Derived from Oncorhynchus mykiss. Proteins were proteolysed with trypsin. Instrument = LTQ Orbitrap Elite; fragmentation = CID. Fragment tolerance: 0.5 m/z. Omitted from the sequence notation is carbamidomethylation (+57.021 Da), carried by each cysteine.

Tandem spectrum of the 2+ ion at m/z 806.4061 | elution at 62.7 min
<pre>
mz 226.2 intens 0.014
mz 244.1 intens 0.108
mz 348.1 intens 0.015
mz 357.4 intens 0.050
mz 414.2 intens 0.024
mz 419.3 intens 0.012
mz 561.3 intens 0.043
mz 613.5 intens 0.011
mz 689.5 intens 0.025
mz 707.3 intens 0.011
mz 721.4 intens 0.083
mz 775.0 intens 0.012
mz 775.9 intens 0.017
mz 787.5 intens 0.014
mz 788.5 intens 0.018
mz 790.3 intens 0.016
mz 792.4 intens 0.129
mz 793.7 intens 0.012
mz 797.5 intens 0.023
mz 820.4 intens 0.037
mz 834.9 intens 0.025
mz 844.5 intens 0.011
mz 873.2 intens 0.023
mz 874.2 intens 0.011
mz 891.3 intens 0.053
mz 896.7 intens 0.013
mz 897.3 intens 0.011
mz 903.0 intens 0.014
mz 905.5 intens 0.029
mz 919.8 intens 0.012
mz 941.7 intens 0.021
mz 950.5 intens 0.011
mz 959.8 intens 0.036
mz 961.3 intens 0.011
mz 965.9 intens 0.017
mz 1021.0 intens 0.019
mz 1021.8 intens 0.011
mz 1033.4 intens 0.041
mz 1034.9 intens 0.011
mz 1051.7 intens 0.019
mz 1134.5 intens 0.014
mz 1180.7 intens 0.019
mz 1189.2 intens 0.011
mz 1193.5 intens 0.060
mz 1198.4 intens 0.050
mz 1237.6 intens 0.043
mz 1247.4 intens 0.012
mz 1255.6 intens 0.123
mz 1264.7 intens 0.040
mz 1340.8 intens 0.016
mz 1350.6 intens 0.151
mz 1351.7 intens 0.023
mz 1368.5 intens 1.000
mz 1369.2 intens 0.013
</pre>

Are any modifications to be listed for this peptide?
No, none to report.

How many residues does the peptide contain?
14 residues in total.

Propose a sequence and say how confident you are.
{"SFLACQIACFGIPK": 0.99}

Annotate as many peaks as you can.
244.1 -> y(2) +PK; 357.4 -> y(3) +I; 414.2 -> y(4) +G; 721.4 -> y(6) +CF; 792.4 -> y(7) +A; 905.5 -> y(8) +I; 1193.5 -> y(10) +CQ; 1264.7 -> y(11) +A; 820.4 -> b(7); 891.3 -> b(8) +A; 1198.4 -> b(10) +CF; 1255.6 -> b(11) +G; 1368.5 -> b(12) +I; 1237.6 -> b(11)-H2O; 1350.6 -> b(12)-H2O; 797.5 -> precursor-H2O^2

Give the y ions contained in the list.
y2, y3, y4, y6, y7, y8, y10 and y11.

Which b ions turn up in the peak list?
b7, b8, b10, b11 and b12.

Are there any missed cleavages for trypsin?
Missed sites: 0.